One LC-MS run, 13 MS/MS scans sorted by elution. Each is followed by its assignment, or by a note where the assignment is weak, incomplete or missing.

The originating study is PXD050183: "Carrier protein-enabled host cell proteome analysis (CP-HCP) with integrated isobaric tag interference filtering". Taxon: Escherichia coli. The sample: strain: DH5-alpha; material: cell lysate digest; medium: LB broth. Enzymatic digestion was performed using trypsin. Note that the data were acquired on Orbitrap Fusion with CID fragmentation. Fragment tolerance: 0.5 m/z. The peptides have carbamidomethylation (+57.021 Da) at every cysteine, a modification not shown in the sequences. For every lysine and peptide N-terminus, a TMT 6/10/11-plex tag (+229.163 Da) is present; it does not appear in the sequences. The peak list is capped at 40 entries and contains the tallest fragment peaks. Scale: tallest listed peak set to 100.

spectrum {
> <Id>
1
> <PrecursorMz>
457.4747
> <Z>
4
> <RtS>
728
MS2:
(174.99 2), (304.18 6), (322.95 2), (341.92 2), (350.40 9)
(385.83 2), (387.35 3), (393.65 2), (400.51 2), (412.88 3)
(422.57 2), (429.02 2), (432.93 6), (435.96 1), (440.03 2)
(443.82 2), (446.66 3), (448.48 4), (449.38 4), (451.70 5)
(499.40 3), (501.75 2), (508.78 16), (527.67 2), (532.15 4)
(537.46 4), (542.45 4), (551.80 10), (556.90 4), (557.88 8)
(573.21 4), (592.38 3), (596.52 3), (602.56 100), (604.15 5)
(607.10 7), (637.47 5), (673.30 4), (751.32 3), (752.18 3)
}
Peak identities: 174.99 y1+ +R | 592.38 y11++ | 637.47 b10++ | 751.32 b12++ +VE
Best hit: REEESAAAAEVEER, carrying a sodium ion in place of a proton (+21.982 Da) at an undetermined site (prob. 40%)
Precursor neutral mass: 1825.870 Da

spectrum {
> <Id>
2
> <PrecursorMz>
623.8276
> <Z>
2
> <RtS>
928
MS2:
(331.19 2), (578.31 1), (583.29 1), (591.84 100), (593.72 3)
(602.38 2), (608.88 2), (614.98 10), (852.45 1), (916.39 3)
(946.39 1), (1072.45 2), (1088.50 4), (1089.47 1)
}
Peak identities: 331.19 y3+ +GVR | 916.39 b7+ | 1072.45 b9+ +GV | 614.98 parent-H2O++
Best hit: ANAM[Oxidation]GPEGVR (prob. 85%)
Share of listed intensity explained: 12%
Bonds covered: 2 of 9
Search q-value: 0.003
Species: Escherichia coli
Precursor neutral mass: 1245.641 Da
Order not fixed by the main ion series: A1-E7, G8-V9

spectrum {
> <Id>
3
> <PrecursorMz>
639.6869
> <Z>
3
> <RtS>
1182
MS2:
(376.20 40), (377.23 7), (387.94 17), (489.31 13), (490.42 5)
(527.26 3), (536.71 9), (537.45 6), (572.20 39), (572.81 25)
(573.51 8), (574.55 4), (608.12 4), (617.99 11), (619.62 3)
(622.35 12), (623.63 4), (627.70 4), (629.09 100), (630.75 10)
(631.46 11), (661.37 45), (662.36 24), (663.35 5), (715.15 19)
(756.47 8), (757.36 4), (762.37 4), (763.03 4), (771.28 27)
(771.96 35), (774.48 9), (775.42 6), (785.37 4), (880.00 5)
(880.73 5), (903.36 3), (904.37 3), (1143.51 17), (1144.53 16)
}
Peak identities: 376.20 y1+ +K | 489.31 y2+ +I | 661.37 y4+ +N[Deamidated]G | 774.48 y5+ +I | 387.94 y5++ | 785.37 b6+ | 536.71 b9++ +DDG | 1143.51 b10+ +A | 572.20 b10++ | 629.09 b11++ +I | 715.15 b13++ +N[Deamidated]G | 771.28 b14++ +I | 756.47 y5-H2O+ | 762.37 b14-H2O++ | 377.23 y1+ isotope | 490.42 y2+ isotope | 662.36 y4+ isotope | 757.36 y5-H2O+ isotope | 775.42 y5+ isotope | 1144.53 b10+ isotope
Best hit: ANGAEIDDGAIN[Deamidated]GIK (prob. 85%)
Share of listed intensity explained: 71%
Bonds covered: 6 of 14
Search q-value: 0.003
Species: Escherichia coli
Precursor neutral mass: 1916.039 Da
Order not fixed by the main ion series: A1-I6, D7-G9, N12-G13

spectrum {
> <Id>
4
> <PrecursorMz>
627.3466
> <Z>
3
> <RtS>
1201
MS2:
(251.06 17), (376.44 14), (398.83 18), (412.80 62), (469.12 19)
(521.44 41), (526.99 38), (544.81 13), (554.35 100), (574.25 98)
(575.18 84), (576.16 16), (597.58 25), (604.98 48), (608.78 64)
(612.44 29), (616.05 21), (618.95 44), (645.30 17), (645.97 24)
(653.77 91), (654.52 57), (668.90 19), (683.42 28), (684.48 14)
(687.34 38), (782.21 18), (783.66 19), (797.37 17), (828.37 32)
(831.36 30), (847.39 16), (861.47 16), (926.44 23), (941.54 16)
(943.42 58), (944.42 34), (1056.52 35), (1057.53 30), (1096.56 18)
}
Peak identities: 828.37 y7+ | 943.42 y8+ +D | 1056.52 y9+ +I | 597.58 y10++ +H | 398.83 y10+++ | 653.77 y11++ +L | 574.25 b3+ +QTD | 687.34 b4+ +L | 412.80 b5++ +H | 526.99 b7++ +ID | 612.44 b9++ +GN | 668.90 b10++ +L | 797.37 b12++ +QQ | 926.44 y8-NH3+ | 645.30 y11-NH3++ or y11-H2O++ | 944.42 y8+ isotope | 1057.53 y9+ isotope
Best hit: QTDLHIDGNLQQLR (prob. 99%)
Share of listed intensity explained: 47%
Bonds covered: 8 of 13
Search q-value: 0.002
Species: Escherichia coli
Precursor neutral mass: 1879.018 Da
Order not fixed by the main ion series: Q1-D3, G8-N9, L13-R14

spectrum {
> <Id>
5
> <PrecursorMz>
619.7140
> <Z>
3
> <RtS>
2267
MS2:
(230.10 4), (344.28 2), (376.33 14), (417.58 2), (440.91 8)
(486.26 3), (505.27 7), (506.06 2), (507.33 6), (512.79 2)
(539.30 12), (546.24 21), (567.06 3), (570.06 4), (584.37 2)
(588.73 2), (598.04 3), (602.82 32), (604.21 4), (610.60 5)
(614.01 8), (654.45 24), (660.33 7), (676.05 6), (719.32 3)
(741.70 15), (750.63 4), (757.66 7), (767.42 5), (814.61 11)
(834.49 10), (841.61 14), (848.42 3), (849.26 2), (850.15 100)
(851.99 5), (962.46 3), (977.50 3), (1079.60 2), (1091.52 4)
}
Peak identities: 376.33 y1+ +K | 440.91 y3++ +FK | 570.06 y5++ +EE | 676.05 y7++ +LV | 757.66 y8++ +Y | 344.28 b1+ +N | 507.33 b2+ +Y | 719.32 b4+ +LV | 848.42 b5+ +E | 977.50 b6+ +E | 741.70 b8++ +FK
Best hit: NYLVEEFKK (prob. 99%)
Share of listed intensity explained: 19%
Bonds covered: 6 of 8
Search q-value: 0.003
Species: Escherichia coli
Precursor neutral mass: 1856.120 Da
Order not fixed by the main ion series: L3-V4, F7-K8

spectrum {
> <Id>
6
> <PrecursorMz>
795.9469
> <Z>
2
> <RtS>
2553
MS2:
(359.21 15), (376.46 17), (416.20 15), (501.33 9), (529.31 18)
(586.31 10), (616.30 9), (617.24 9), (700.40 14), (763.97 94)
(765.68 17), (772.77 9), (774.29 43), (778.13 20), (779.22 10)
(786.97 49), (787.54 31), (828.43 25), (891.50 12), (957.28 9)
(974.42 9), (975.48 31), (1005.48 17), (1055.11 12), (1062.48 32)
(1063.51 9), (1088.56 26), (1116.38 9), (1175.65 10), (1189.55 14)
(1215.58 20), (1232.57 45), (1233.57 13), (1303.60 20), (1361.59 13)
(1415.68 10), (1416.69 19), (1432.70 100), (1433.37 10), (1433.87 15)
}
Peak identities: 616.30 y5+ | 891.50 y7+ +QF | 1005.48 y8+ +N | 1062.48 y9+ +G | 1175.65 y10+ +L | 1232.57 y11+ +G | 359.21 b1+ +E | 416.20 b2+ +G | 529.31 b3+ +L | 586.31 b4+ +G | 700.40 b5+ +N | 828.43 b6+ +Q | 975.48 b7+ +F | 1088.56 b8+ +L | 1189.55 b9+ +T | 1303.60 b10+ +N | 1416.69 b11+ +I | 1215.58 y11-NH3+ | 501.33 a3+ | 786.97 parent-H2O++ | 1063.51 y9+ isotope | 1233.57 y11+ isotope
Best hit: EGLGNQFLTNIR (prob. 99%)
Share of listed intensity explained: 50%
Bonds covered: 11 of 11
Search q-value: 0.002
Species: Escherichia coli
Precursor neutral mass: 1589.879 Da
Order not fixed by the main ion series: none

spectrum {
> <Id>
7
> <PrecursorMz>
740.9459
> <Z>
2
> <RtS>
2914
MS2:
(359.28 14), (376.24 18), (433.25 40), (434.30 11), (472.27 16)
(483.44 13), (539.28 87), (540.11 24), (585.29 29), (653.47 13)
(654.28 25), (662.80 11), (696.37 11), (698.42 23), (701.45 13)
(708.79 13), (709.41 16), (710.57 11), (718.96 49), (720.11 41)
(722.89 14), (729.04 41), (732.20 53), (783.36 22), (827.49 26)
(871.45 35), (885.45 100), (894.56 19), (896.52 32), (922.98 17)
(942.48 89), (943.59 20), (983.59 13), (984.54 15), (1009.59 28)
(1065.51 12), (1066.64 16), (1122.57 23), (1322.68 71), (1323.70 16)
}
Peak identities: 376.24 y1+ +K | 539.28 y2+ +Y | 654.28 y3+ +D | 783.36 y4+ +E | 896.52 y5+ +L | 1009.59 y6+ +L | 1122.57 y7+ +L | 472.27 b2+ +EL | 585.29 b3+ +L | 698.42 b4+ +L | 827.49 b5+ +E | 942.48 b6+ +D | 359.28 b1+ or y1-NH3+ | 732.20 parent-H2O++ | 540.11 y2+ isotope | 943.59 b6+ isotope
Best hit: ELLLEDYK (prob. 99%)
Share of listed intensity explained: 46%
Bonds covered: 7 of 7
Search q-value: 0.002
Precursor neutral mass: 1479.877 Da
Order not fixed by the main ion series: none

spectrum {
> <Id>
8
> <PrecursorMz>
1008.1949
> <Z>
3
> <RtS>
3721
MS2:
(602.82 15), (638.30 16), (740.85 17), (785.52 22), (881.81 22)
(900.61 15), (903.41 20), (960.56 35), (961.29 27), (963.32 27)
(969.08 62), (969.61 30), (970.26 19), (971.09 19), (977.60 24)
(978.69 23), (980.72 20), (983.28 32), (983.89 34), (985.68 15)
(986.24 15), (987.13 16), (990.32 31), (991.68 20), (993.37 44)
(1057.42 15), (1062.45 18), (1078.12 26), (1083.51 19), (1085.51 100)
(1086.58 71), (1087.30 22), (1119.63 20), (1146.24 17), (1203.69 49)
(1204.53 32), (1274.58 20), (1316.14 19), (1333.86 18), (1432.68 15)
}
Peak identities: 638.30 y3+ +YVK | 903.41 y6+ +AGH | 960.56 y7+ +G | 1203.69 y10+ +GAD | 969.08 y16++ | 1062.45 y18++ +GE | 1119.63 y19++ +D | 1085.51 b9+ | 1274.58 b23++ | 740.85 y12++ or y19-H2O+++ | 1086.58 b9+ isotope | 1204.53 y10+ isotope
Best hit: IAAVAEDGEPCVTYIGADGAGHYVK via the M+1 peak (prob. 90%)
Share of listed intensity explained: 43%
Bonds covered: 8 of 24
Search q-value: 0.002
Species: Escherichia coli
Precursor neutral mass: 3021.563 Da (M+1 peak)
Order not fixed by the main ion series: I1-E6, G8-E9, P10-I15, G16-D18, A20-H22, V24-K25

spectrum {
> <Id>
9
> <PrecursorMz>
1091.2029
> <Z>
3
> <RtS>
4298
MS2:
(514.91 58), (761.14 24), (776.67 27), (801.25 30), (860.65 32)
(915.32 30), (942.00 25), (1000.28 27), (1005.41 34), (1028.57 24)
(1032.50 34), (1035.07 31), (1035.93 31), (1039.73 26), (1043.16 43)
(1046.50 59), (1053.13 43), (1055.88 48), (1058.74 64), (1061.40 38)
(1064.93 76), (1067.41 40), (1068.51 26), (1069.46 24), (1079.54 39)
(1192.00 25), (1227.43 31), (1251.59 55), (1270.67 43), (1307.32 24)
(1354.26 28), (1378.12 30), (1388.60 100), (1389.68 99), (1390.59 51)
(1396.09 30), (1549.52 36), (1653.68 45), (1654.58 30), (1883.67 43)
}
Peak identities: 776.67 y13++ | 801.25 b6+ | 915.32 b7+ +N | 1028.57 b8+ +L | 860.65 b14++ | 942.00 y16++ or b15++ | 1388.60 y12+ or b11+
Best hit: AEQAGDNLSCIMVTYPSTHGVYEETIR via the M+1 peak (prob. 30%)
Precursor neutral mass: 3270.587 Da (M+1 peak)

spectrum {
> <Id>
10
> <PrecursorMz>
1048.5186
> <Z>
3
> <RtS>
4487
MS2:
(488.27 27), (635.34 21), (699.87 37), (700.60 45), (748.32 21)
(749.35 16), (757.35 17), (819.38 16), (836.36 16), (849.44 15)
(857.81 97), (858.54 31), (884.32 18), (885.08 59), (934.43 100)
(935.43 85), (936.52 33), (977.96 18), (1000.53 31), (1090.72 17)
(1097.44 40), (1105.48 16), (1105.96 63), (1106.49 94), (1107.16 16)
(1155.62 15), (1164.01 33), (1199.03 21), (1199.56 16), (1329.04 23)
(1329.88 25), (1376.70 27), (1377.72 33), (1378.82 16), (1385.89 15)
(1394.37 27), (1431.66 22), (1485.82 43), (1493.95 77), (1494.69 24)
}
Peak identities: 836.36 y5+ | 1376.70 y10+ | 757.35 y11++ +D[Cation:Na] | 857.81 y13++ +AE | 1105.96 y18++ | 1199.03 y20++ +AD | 1329.04 y22++ +FL | 488.27 b2+ +EE | 635.34 b3+ +F | 748.32 b4+ +L | 819.38 b5+ +A | 934.43 b6+ +D | 884.32 b14++ | 1090.72 b18++
Best hit: EEFLADNPGIDAEDANVQQFNAQK plus a sodium ion in place of a proton (+21.982 Da), site not determined (prob. 40%)
Precursor neutral mass: 3142.534 Da

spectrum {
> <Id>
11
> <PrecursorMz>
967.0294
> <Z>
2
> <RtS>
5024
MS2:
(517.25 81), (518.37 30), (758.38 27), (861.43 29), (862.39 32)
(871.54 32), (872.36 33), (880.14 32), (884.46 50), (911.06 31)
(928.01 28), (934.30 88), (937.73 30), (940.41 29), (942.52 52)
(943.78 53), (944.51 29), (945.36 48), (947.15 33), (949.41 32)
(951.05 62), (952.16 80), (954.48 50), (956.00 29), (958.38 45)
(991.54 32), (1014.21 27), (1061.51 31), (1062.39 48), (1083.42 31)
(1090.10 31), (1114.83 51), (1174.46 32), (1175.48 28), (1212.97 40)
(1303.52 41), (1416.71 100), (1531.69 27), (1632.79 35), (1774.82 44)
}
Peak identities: 862.39 y8+ | 991.54 y9+ +E | 1062.39 y10+ +A | 1303.52 y12+ +QL | 1416.71 y13+ +I | 1531.69 y14+ +D | 1632.79 y15+ +T | 517.25 b3+ +ATD | 758.38 b5+ +IQ | 871.54 b6+ +L | 942.52 b7+ +A | 518.37 b3+ isotope
Best hit: ATDIQLAEN[Deamidated]MGITGLR (prob. 75%)
Precursor neutral mass: 1932.044 Da

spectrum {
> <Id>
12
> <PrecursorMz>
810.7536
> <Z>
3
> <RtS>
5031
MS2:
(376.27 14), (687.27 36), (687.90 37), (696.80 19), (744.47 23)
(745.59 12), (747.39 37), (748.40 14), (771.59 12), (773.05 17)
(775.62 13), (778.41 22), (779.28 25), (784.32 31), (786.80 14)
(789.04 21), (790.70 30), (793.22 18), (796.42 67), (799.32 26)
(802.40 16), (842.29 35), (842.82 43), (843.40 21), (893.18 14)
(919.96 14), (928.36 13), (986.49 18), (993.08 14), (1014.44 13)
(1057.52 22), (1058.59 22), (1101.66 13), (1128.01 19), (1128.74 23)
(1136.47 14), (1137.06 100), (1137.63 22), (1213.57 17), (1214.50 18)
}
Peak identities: 376.27 y1+ +K | 747.39 y5+ | 687.27 y10++ | 986.49 y15++ | 1057.52 b7+ | 842.82 b12++ | 893.18 b13++ +T | 928.36 b14++ +A | 748.40 y5+ isotope
Best hit: TEQLQLDTAMWDTAQAK + a sodium ion in place of a proton (+21.982 Da) (site open) (prob. 40%)
Precursor neutral mass: 2429.239 Da

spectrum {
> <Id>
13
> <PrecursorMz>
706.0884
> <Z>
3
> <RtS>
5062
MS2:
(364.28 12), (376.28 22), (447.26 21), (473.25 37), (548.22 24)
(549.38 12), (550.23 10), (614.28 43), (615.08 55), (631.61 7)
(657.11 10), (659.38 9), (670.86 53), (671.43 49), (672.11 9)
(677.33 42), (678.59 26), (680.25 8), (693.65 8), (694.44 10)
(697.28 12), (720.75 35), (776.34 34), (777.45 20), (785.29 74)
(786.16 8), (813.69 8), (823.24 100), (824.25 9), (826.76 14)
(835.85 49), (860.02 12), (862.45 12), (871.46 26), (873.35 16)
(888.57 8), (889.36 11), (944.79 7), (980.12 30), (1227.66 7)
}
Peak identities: 376.28 y1+ +K | 447.26 y2+ +A | 548.22 y3+ +T | 677.33 y4+ +E | 776.34 y5+ +V | 889.36 y6+ +I | 631.61 y10++ | 364.28 b4++ | 1227.66 b9+ | 614.28 b9++ | 670.86 b10++ +I | 720.75 b11++ +V | 785.29 b12++ +E | 835.85 b13++ +T | 659.38 y4-H2O+ | 862.45 b14-NH3++ or b14-H2O++ | 871.46 y6-H2O+ or b14++ | 777.45 y5+ isotope
Best hit: RLIDQATAEIVETAK (prob. 99%)
Share of listed intensity explained: 52%
Bonds covered: 8 of 14
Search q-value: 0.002
Species: Escherichia coli
Precursor neutral mass: 2115.243 Da
Order not fixed by the main ion series: R1-D4, A6-E9